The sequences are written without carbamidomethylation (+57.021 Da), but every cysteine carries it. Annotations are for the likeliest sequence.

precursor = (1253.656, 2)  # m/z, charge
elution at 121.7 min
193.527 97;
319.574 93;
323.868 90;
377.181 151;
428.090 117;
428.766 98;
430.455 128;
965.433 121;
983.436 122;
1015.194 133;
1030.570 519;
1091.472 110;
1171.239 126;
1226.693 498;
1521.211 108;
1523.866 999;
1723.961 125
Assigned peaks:
1523.87	y14
1030.57	y9
1226.69	y11
377.18	b3
1723.96	y16
983.44	b8
965.43	b8-H2O
Best hit: TFQYQDSLPSLPVPSLEESLKK (prob. 60%) or something unlisted (prob. 40%)
Observed mass: 2505.297 Da

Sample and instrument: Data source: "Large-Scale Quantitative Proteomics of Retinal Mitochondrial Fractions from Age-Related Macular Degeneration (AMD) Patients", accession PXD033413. The sample analysed here came from Homo sapiens. Recorded for this sample: material: retinal pigment epithelium, organelle-enriched fraction; clinical group: early AMD (Minnesota Grading System stage 2). Peptides were produced with trypsin as the protease. Mass spectrometer: Orbitrap Fusion Lumos.